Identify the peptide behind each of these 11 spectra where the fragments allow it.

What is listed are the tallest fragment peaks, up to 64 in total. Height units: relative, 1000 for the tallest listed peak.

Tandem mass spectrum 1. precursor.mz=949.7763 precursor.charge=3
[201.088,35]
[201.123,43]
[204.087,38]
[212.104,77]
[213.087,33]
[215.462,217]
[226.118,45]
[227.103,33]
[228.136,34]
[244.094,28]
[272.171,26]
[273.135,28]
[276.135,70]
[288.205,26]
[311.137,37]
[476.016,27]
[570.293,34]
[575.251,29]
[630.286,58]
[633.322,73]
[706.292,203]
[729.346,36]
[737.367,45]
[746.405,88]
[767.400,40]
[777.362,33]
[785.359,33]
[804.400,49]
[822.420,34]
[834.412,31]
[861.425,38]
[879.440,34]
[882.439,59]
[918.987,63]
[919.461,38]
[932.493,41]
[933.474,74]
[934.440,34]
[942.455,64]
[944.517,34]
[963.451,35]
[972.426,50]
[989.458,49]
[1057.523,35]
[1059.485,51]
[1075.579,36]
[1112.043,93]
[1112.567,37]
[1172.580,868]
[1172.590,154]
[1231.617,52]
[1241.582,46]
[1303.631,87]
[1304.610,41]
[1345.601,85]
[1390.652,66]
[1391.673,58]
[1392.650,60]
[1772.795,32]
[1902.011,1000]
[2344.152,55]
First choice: SPEFNMPSVSGPNISMPDVDLNLN(deam)GSK
Estimated confidence: 0.65
Next best: SPEFNMPSVSGPNISMPDVDLN(deam)LNGSK 0.15
Precursor neutral mass: 2846.307 Da
Peak assignments (first sequence):
m/z 1172.580: y11
m/z 706.292: b6
m/z 746.405: y7
m/z 1303.631: y12
m/z 633.322: y6
m/z 1390.652: y13
m/z 972.426: b9-NH3
m/z 989.458: b9
m/z 861.425: y8
m/z 1057.523: y10-H2O
m/z 1772.795: b17
m/z 575.251: b5

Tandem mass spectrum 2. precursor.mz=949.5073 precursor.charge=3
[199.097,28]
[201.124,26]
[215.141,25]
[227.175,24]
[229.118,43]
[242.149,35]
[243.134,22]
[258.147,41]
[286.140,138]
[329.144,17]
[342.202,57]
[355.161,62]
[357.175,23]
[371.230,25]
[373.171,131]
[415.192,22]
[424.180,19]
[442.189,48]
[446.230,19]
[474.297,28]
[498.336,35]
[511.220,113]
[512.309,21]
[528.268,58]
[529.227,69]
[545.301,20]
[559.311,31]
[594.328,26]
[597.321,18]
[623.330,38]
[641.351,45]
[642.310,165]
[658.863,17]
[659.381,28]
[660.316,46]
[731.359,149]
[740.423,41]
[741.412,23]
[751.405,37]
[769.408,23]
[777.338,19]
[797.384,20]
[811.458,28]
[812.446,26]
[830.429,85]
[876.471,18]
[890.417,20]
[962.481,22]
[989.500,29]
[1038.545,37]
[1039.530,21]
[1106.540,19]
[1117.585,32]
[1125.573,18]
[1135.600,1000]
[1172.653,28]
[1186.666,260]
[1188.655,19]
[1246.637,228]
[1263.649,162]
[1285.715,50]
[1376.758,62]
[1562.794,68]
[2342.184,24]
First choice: (carb)-EISSSLAVLDLIDAIQPSSINYDLVK
Estimated confidence: 0.40
Precursor neutral mass: 2845.500 Da
Peak assignments:
m/z 1135.600: y10
m/z 1246.637: y11-NH3
m/z 642.310: b6-H2O
m/z 1263.649: y11
m/z 731.359: b7
m/z 286.140: b2
m/z 373.171: b3
m/z 830.429: b8
m/z 529.227: b5-H2O
m/z 1562.794: y14
m/z 1376.758: y12
m/z 355.161: b3-H2O
m/z 342.202: internal-LDL
m/z 442.189: b4-H2O
m/z 660.316: b6
m/z 229.118: internal-LD
m/z 258.147: a2
m/z 623.330: y11-H2O++
m/z 1038.545: y9
m/z 751.405: y6
m/z 242.149: internal-IQ
m/z 1117.585: y10-H2O
m/z 474.297: y4
m/z 201.124: internal-IS
m/z 371.230: internal-SLAV
m/z 227.175: internal-LI

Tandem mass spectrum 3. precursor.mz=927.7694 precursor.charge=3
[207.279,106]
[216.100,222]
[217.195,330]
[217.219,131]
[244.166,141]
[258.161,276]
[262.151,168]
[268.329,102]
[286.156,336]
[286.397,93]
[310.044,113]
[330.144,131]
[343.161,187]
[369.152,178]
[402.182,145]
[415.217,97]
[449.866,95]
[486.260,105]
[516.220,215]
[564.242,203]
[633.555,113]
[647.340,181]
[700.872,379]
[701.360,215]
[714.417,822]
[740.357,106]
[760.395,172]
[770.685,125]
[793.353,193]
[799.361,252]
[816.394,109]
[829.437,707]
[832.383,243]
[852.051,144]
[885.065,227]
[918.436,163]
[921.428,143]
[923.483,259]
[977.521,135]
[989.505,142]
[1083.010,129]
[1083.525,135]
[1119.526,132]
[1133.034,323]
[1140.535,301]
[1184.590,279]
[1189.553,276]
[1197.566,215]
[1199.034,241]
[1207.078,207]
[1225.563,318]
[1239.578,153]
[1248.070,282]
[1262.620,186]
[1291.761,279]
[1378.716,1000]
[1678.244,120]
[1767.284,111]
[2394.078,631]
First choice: unassigned
Precursor neutral mass: 2780.286 Da

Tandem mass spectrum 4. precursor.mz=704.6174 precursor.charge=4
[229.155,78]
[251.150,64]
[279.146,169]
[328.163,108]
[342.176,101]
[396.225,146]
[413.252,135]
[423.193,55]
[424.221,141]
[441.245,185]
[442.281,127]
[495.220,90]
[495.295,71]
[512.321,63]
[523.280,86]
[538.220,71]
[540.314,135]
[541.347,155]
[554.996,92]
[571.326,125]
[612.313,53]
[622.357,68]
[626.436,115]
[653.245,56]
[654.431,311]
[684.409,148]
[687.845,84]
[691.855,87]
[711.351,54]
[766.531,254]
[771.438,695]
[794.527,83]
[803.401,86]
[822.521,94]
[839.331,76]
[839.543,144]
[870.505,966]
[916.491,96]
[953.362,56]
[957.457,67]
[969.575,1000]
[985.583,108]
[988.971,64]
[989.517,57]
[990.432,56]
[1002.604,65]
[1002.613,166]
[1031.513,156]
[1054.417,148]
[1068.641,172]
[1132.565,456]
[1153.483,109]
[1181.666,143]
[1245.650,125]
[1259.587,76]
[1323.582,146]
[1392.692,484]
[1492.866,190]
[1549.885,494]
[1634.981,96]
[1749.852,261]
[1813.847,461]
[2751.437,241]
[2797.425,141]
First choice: RGILTLK(cam)YPIEHGIITNWDDM(ox)EK
Estimated confidence: 0.40
Precursor neutral mass: 2814.440 Da
Peak assignments:
m/z 1813.847: y15
m/z 654.431: b6
m/z 1749.852: y15-CH4SO
m/z 1002.613: b8
m/z 541.347: b5
m/z 1054.417: y8
m/z 839.543: b7
m/z 626.436: a6
m/z 985.583: b8-NH3
m/z 822.521: b7-NH3
m/z 839.331: y6
m/z 538.220: y4
m/z 953.362: y7
m/z 653.245: y5
m/z 423.193: y3

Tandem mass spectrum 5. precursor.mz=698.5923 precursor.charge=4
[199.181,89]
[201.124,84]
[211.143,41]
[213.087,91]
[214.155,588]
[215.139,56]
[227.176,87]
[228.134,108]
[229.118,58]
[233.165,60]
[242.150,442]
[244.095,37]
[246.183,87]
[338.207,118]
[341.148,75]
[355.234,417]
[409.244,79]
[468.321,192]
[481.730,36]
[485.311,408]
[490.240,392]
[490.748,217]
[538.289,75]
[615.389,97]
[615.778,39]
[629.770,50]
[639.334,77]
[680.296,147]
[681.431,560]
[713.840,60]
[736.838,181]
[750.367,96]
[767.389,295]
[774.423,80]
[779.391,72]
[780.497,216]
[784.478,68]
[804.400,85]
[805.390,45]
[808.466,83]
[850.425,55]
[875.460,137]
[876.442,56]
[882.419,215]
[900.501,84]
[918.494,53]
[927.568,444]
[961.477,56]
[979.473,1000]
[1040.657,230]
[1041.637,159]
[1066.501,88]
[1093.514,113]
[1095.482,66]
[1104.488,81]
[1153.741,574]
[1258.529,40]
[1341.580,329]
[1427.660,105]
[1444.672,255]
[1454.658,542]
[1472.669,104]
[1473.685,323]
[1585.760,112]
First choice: C(pyrocam)KDDELTHLYTLILNPDQTYEVK
Estimated confidence: 0.60
Precursor neutral mass: 2790.340 Da
Peak assignments:
m/z 979.473: y8
m/z 1454.658: b12-H2O
m/z 490.240: y8++
m/z 1341.580: b11-H2O
m/z 767.389: y6
m/z 1444.672: a12
m/z 882.419: y7
m/z 736.838: b12++
m/z 680.296: b11++
m/z 1093.514: y9
m/z 1585.760: b13
m/z 1472.669: b12
m/z 750.367: y6-NH3
m/z 246.183: y2
m/z 639.334: y5
m/z 341.148: internal-PDQ
m/z 538.289: y4
m/z 1095.482: b9
m/z 629.770: b10++
m/z 1258.529: b10
m/z 481.730: y8-NH3++

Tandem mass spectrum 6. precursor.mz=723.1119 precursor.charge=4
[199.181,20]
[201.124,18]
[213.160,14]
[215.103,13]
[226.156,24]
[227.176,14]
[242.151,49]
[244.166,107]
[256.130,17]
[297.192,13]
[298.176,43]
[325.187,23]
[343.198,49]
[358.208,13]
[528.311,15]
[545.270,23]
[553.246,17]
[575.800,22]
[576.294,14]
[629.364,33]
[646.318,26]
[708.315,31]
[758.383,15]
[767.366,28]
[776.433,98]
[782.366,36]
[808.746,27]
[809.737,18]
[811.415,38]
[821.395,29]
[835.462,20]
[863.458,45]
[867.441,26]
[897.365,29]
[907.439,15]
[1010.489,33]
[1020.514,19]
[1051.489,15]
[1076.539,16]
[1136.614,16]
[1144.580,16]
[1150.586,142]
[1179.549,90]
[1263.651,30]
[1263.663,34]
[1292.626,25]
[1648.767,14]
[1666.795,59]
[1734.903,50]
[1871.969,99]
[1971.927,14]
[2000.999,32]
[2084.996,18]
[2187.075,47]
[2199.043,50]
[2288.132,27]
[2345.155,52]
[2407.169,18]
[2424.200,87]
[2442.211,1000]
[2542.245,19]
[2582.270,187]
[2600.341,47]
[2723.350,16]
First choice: ALGTPGTWEH(cam)ITEQIGMFSFTGLNPK
Estimated confidence: 0.15
Next best: ALGTPGTWEHITEQIGM(cam)FSFTGLNPK 0.10; ALGTPGTWE(cam)HITEQIGMFSFTGLNPK 0.05; ALGTPGTWEHITE(cam)QIGMFSFTGLNPK 0.05
Precursor neutral mass: 2888.418 Da
Peak assignments (first sequence):
m/z 244.166: y2
m/z 776.433: y7
m/z 343.198: b4
m/z 242.151: b3
m/z 863.458: y8
m/z 629.364: y6
m/z 226.156: y2-H2O
m/z 325.187: b4-H2O
m/z 528.311: y5
m/z 358.208: y3

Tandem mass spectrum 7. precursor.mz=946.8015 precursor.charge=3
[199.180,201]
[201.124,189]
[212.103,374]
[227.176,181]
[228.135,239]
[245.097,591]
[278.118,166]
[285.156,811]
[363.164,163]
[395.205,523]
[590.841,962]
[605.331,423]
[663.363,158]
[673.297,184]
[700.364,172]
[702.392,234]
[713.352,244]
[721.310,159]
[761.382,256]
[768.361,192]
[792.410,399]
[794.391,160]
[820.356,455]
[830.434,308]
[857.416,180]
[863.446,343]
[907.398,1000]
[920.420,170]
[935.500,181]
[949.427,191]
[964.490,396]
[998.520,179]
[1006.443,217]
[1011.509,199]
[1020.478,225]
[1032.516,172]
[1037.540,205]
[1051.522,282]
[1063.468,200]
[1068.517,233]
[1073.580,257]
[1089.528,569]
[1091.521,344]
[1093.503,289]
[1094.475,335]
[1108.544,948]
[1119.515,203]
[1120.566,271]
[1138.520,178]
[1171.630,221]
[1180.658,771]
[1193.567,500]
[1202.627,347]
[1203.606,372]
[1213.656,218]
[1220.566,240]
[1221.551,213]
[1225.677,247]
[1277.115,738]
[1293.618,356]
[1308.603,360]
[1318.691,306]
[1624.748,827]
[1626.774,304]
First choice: VVSTGVQQGIPM(ox)PSFTTALSFYDGYR with an M+1 precursor
Estimated confidence: 0.80
Next best: VVSTGVQQGIP(ox)MPSFTTALSFYDGYR with an M+1 precursor 0.10
Protein's organism: Danio rerio; Precursor neutral mass: 2837.383 Da (M+1 peak)
Peak assignments (first sequence):
m/z 907.398: y7
m/z 395.205: y3
m/z 820.356: y6
m/z 1293.618: y11
m/z 1091.521: y9
m/z 1020.478: y8
m/z 673.297: y5

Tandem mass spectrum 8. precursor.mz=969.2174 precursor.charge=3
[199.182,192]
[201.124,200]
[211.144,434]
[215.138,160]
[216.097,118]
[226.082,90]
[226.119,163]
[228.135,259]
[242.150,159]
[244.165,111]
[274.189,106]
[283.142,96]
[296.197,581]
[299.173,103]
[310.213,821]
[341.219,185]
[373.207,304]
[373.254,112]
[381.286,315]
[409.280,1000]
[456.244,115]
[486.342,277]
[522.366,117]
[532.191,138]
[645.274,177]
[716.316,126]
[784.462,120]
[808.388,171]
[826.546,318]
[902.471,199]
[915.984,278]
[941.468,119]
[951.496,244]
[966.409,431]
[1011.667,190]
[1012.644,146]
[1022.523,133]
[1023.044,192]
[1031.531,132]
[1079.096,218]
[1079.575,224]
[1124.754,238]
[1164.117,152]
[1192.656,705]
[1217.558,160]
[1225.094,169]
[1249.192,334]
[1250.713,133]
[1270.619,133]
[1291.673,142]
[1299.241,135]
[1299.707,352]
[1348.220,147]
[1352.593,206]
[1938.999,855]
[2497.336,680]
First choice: LPVVIGGLLDVDC(cam)SEDVIK(cam)NLILVVR
Estimated confidence: 0.90
Chemical formula: C130H225N33O39S; Cleavages seen: 13 of 25; Precursor neutral mass: 2904.630 Da; Order not fixed by the main ion series: L1-P2, G7-L8, D10-V17, N20-I22, V25-R26
Peak assignments:
m/z 409.280: b4
m/z 310.213: b3
m/z 1192.656: y21++
m/z 2497.336: y22
m/z 296.197: internal-PVV
m/z 211.144: b2
m/z 1249.192: y22++
m/z 826.546: y7
m/z 381.286: a4
m/z 486.342: y4
m/z 228.135: internal-NL
m/z 1124.754: y9
m/z 1079.096: y18++
m/z 1011.667: y8
m/z 341.219: internal-NLI
m/z 1164.117: y20++
m/z 1022.523: y17++
m/z 1031.531: b19-H2O++
m/z 522.366: b5
m/z 373.254: y3
m/z 274.189: y2

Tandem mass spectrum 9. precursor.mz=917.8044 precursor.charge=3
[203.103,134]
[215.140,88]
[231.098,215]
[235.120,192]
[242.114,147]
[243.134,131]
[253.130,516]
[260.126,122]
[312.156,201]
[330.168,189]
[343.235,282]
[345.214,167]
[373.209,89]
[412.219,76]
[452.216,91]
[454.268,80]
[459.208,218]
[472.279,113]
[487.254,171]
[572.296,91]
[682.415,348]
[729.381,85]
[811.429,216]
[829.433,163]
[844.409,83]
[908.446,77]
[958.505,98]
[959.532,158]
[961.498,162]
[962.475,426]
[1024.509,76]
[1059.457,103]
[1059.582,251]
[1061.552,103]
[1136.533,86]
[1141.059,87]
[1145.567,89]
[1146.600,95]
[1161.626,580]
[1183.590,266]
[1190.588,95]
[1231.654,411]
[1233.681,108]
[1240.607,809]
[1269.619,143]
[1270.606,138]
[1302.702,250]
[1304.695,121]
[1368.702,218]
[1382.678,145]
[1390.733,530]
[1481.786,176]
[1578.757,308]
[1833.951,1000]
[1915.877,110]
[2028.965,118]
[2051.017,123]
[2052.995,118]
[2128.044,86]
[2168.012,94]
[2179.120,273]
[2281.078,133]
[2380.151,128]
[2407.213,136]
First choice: TEIDIKEPDLDIKGPELDIEGPEGK with an M+1 precursor
Estimated confidence: 0.99
Chemical formula: C120H196N28O45; Cleavages seen: 13 of 24; Protein's organism: Danio rerio; Precursor neutral mass: 2750.391 Da (M+1 peak); Order not fixed by the main ion series: T1-E2, P8-D11, P15-L17, I19-E20, G21-K25
Peak assignments:
m/z 1240.607: y12
m/z 2179.120: y20
m/z 1183.590: y11
m/z 1368.702: y13
m/z 459.208: b4
m/z 811.429: b7-H2O
m/z 231.098: b2
m/z 235.120: y5-H2O++
m/z 1481.786: y14
m/z 487.254: y5
m/z 829.433: b7
m/z 961.498: y18++
m/z 1269.619: b11
m/z 2407.213: y22
m/z 203.103: a2
m/z 2051.017: y19
m/z 1146.600: y21++
m/z 572.296: b5
m/z 729.381: y7
m/z 844.409: y8
m/z 412.219: y4-H2O

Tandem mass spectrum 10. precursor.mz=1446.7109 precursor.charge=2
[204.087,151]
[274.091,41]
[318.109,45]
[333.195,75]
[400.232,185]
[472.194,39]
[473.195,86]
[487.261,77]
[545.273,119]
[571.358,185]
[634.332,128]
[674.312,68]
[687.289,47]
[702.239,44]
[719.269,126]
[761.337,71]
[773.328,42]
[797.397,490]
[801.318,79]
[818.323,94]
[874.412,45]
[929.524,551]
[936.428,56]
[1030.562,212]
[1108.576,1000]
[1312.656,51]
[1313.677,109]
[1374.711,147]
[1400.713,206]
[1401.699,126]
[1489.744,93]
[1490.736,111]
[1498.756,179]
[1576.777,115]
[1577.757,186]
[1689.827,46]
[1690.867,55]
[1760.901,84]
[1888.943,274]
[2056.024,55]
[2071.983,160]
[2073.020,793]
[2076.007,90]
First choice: SGAISDTELQQALSN(deam)GTWTPFNPVTVR with an M+2 precursor
Estimated confidence: 0.90
Chemical formula: C126H196N34O44; Cleavages seen: 11 of 26; Protein's organism: Danio rerio; Precursor neutral mass: 2891.407 Da (M+2 peak); Order not fixed by the main ion series: S1-E8, G16-W18, P20-N22, P23-R27
Peak assignments:
m/z 929.524: y8
m/z 1888.943: y17
m/z 1030.562: y9
m/z 571.358: y5
m/z 1374.711: y12
m/z 1401.699: b14
m/z 1576.777: y14
m/z 1490.736: y13 13C
m/z 1489.744: y13
m/z 1760.901: y16
m/z 761.337: b8
m/z 1689.827: y15
m/z 874.412: b9

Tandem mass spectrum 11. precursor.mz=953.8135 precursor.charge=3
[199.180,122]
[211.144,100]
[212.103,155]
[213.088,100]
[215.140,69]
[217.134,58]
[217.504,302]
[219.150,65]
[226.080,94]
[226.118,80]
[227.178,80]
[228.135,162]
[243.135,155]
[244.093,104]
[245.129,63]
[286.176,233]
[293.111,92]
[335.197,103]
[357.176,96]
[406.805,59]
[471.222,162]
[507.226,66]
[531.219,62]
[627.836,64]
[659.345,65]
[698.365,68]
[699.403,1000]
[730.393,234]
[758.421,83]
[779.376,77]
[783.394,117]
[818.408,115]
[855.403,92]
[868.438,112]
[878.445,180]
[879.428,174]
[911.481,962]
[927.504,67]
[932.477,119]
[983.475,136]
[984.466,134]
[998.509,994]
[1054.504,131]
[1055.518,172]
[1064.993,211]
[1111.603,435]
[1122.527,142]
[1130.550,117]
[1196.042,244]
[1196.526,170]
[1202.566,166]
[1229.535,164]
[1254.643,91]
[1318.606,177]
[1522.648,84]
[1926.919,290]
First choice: ENLNPTWNEMYELILSPDPNLEVK with an M+1 precursor
Estimated confidence: 0.85
Chemical formula: C128H196N30O42S; Cleavages seen: 9 of 23; Protein's organism: Danio rerio; Precursor neutral mass: 2858.419 Da (M+1 peak); Order not fixed by the main ion series: E1-N2, P5-W7, N8-M10, Y11-I14, P17-D18, P19-K24
Peak assignments:
m/z 699.403: y6
m/z 998.509: y9
m/z 911.481: y8
m/z 1111.603: y10
m/z 1229.535: b10
m/z 228.135: internal-NL
m/z 471.222: b4
m/z 243.135: internal-EL
m/z 212.103: internal-NP
m/z 199.180: internal-LI-CO
m/z 244.093: b2
m/z 213.088: internal-PD
m/z 357.176: b3
m/z 226.080: b2-H2O
m/z 293.111: internal-YE
m/z 855.403: b7
m/z 227.178: internal-LI
m/z 215.140: internal-EL-CO
m/z 531.219: internal-TWNE

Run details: The sample is from Danio rerio. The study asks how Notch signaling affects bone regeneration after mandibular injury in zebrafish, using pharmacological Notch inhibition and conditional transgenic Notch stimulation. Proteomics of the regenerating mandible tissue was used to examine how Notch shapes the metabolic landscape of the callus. The protease used was trypsin. Acquisition instrument: Q Exactive HF. The peak lists were processed by MaxQuant, which moves fragments of known charge to their 1+ m/z.